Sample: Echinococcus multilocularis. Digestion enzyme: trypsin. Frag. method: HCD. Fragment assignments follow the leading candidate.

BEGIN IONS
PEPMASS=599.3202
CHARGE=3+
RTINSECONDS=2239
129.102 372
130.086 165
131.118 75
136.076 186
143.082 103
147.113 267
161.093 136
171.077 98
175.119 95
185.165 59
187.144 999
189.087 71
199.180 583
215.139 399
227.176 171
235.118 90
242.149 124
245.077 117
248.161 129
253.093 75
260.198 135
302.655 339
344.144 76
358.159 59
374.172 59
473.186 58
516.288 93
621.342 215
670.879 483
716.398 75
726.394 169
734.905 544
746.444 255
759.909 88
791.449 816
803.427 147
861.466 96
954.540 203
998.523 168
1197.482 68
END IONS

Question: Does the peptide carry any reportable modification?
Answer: Negative.

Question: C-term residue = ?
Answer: K, lysine.

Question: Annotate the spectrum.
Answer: y1 147.113; y2 260.198; y3(2+) 187.144; y6 746.444; y7 861.466; y8 998.523; b2 227.176; y1-H2O 129.102; y1-NH3 130.086; a2 199.180; internal EDV 344.144; internal LED 358.159; internal PEF 374.172; internal EDVE 473.186

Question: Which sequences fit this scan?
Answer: {"LLEDVEVHDPEFILK": "confident"}